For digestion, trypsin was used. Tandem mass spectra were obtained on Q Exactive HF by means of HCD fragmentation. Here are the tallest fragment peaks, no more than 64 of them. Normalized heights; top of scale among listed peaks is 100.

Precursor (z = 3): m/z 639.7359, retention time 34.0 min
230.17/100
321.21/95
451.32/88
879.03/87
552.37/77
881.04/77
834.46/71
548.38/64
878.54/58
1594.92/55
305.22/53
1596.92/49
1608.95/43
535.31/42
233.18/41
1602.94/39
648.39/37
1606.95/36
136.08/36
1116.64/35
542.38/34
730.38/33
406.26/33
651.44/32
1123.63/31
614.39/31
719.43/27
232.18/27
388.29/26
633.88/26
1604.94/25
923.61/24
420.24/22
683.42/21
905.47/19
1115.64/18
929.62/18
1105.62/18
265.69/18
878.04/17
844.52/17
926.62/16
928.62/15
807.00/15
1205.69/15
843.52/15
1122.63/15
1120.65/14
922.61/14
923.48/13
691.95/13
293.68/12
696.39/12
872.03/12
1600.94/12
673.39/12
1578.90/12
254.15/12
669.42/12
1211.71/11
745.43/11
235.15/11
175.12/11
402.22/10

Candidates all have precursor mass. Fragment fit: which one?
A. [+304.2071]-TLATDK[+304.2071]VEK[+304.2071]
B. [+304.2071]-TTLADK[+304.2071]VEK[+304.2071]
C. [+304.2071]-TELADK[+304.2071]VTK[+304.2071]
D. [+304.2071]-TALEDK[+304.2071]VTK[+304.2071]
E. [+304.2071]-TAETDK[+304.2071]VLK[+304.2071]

Option C, [+304.2071]-TELADK[+304.2071]VTK[+304.2071]. Matches (b and y ions) = 3 for A, 3 for B, 12 for C, 9 for D and 2 for E.

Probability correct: 99%
Fragment matches: 451.32 -> y1, 552.37 -> y2, 834.46 -> b5, 305.22 -> whole tag, 535.31 -> b2, 648.39 -> b3, 542.38 -> y4 2+, 406.26 -> b1, 651.44 -> y3, 719.43 -> b4, 633.88 -> b6 2+, 683.42 -> b7 2+, 691.95 -> y7 2+